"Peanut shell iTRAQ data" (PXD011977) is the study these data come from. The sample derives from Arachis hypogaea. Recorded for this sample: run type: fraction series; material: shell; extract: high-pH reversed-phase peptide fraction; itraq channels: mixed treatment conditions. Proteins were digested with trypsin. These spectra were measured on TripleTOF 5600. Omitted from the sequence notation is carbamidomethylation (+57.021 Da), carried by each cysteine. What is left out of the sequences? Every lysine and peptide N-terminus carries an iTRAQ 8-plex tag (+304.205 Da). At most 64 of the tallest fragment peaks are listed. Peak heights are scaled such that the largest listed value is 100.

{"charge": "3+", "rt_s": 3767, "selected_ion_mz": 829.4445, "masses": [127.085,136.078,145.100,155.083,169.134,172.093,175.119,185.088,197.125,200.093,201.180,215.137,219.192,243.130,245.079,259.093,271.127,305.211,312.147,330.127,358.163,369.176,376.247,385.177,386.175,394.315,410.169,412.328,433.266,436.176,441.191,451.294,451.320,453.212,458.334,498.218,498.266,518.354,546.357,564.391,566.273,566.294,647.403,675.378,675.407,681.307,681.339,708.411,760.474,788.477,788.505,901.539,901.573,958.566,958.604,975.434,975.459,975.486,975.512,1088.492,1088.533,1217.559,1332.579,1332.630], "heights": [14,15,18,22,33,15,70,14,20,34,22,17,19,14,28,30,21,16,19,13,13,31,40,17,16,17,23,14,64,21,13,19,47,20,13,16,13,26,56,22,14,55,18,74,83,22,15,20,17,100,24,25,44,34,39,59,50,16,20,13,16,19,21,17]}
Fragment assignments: int(GP-CO) at 127.085; immonium Y at 136.078; int(GP) at 155.083; y1 at 175.119; int(DE) at 245.079; tag ion at 305.211; int(DEI) at 358.163; int(GPVD) at 369.176; b1 at 376.247; int(FFD) at 410.169; b2 at 433.266; y3-NH3 at 436.176; y3 at 453.212; a3 at 518.354; b3 at 546.357; y4 at 566.294; a4 at 647.403; b4 at 675.407; y5 at 681.307; b5 at 788.477; b6 at 901.573; b7 at 958.604; y7 at 975.459; y8 at 1088.533; y10 at 1332.630
Proposed sequence: AGIELLGPVDEIFFDIYDR
Confidence in the match: 0.99
PTMs: only the fixed ones; Formula: C109[13C]7H176N25[15N]O34; Bonds covered: 14 of 18; Residues whose order the peaks leave open: P8-V9, D10-E11, Y17-D18